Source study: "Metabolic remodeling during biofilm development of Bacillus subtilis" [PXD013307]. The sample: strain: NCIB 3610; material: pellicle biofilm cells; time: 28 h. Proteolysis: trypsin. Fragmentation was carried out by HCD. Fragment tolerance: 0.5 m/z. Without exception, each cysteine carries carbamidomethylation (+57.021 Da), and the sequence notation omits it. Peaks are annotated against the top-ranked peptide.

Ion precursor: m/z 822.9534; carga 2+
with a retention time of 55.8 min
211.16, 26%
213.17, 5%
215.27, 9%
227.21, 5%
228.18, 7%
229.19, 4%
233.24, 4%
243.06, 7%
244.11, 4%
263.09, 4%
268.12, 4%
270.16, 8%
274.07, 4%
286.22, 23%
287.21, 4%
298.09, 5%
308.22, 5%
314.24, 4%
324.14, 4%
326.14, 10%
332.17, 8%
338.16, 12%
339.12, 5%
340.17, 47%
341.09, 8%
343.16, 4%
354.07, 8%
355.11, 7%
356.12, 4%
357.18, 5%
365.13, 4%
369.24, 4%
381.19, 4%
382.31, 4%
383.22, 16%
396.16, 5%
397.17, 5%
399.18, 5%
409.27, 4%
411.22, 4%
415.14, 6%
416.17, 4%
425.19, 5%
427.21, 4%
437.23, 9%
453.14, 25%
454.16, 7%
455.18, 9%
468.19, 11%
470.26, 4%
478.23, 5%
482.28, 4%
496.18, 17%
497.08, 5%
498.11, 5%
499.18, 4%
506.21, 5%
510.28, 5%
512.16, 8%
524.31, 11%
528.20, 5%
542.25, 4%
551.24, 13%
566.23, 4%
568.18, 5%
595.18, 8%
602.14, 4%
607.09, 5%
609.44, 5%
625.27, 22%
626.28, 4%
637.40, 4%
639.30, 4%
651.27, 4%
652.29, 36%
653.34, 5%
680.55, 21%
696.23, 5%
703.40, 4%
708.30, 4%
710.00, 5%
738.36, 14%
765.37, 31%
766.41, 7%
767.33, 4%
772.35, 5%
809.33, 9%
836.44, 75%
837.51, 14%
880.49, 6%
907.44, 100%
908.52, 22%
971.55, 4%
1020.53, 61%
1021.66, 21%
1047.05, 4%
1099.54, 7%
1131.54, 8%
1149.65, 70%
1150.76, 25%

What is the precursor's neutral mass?
Mass (neutral) 1643.892 Da, computed as (m/z − 1.00728) × 2.

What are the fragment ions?
b3-H2O (268.12) | b3 (286.22) | y2 (338.16) | b4-H2O (365.13) | b4 (383.22) | y3 (437.23) | a5 (468.19) | b5-H2O (478.23) | b5 (496.18) | b5 isotope (497.08) | y4 (551.24) | b6 (625.27) | b6 isotope (626.28) | y5 (652.29) | y5 isotope (653.34) | y12++ (680.55) | b7 (738.36) | y6 (765.37) | b8 (809.33) | y7 (836.44) | y7 isotope (837.51) | b9 (880.49) | y8 (907.44) | y8 isotope (908.52) | y9 (1020.53) | y9 isotope (1021.66) | y10-H2O (1131.54) | y10 (1149.65) | y10 isotope (1150.76)

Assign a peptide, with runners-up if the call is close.
LGDPIELAALTNVYR [99%]

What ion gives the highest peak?
The ion y8 gives the peak at m/z 907.44; it corresponds to the last 8 residues (AALTNVYR), charge 1+.

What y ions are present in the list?
y2, y3, y4, y5, y6, y7, y8, y9, y10 and y12.

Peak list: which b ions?
b3, b4, b5, b6, b7, b8 and b9.

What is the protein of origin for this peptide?
Polyketide synthase PksJ (pksJ, P40806), residues 2074 to 2088.